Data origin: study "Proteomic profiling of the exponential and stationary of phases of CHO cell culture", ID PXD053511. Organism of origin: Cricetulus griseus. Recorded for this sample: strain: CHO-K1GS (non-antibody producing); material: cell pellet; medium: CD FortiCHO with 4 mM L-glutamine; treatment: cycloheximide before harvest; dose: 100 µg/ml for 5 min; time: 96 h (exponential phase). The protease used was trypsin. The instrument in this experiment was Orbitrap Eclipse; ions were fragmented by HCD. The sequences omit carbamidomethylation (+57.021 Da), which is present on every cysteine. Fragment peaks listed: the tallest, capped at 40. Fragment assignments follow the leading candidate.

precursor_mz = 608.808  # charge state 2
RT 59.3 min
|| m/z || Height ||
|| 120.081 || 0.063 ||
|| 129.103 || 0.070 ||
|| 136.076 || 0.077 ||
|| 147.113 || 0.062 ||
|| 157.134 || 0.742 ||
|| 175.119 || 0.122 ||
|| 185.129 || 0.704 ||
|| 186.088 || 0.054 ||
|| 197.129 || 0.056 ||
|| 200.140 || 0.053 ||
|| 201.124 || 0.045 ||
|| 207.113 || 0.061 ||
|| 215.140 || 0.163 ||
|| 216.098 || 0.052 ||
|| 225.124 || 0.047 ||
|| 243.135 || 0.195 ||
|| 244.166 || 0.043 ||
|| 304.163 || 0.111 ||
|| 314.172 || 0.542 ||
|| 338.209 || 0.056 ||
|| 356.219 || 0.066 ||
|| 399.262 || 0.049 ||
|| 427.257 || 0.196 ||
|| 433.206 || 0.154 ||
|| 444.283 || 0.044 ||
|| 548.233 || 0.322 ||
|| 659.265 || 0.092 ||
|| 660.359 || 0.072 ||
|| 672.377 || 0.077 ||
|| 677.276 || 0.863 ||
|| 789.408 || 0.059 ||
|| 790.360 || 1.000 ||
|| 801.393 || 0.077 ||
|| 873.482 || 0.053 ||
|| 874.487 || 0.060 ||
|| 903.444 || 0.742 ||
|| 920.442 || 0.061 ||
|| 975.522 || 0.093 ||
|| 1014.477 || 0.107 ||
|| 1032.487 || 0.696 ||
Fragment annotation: y1 +R at 175.12; y2 +E at 304.16; y3 +E at 433.21; y4 +D at 548.23; y5 +E at 677.28; y6 +L at 790.36; y7 +L at 903.44; y8 +E at 1032.49; b2 +AL at 185.13; b3 +E at 314.17; b4 +L at 427.26; y5-18 at 659.27; y8-18 at 1014.48; a2 at 157.13; a4 at 399.26; internal LE-28 at 215.14; internal LE-18 at 225.12; internal LE at 243.14; internal LEL-18 at 338.21; internal LEL at 356.22
Putative IDs:
1. ALELLEDEER (0.99)
Molecular formula: C51H85N13O21; Calculated mass: 1215.5983 Da; Matched intensity: 85%; Source protein: Extended synaptotagmin-2 (Esyt2, A0A9J7G002); Precursor neutral mass: 1215.601 Da